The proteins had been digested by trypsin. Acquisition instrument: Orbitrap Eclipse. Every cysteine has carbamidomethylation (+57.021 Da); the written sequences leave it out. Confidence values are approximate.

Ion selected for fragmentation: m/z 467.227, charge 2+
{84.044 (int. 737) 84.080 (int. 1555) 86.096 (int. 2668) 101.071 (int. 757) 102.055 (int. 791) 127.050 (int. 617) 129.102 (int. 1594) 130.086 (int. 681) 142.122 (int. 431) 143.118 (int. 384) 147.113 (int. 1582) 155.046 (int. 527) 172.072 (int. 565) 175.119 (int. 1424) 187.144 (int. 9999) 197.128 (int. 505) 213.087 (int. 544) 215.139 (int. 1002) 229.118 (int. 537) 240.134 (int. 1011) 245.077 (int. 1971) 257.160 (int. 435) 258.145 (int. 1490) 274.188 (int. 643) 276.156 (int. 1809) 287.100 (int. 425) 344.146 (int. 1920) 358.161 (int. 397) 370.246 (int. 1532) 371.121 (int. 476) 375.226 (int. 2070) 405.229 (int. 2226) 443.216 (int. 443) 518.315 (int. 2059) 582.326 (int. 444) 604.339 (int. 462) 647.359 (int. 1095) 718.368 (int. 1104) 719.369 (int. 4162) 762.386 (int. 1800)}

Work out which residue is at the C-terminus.
Arginine (R).

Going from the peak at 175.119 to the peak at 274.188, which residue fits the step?
Spacing 99.069 -> valine (V), residue mass 99.068.

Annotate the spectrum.
m/z 175.12: y1 +R
m/z 274.19: y2 +V
m/z 405.23: y3 +M
m/z 518.32: y4 +I
m/z 647.36: y5 +E
m/z 762.39: y6 +D
m/z 172.07: b2 +GN
m/z 287.10: b3 +D
m/z 257.16: y2-NH3
m/z 155.05: b2-NH3
m/z 358.16: int. DEI
m/z 84.04: imm(E-H2O)
m/z 86.10: imm(L/I)
m/z 102.06: imm(E)

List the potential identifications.
GNDEIMVR, probability 99%

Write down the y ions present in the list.
y1, y2, y3, y4, y5 and y6.

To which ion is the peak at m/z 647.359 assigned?
m/z 647.359, ion y5, the last 5 residues (EIMVR), charge 1+.

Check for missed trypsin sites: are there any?
None.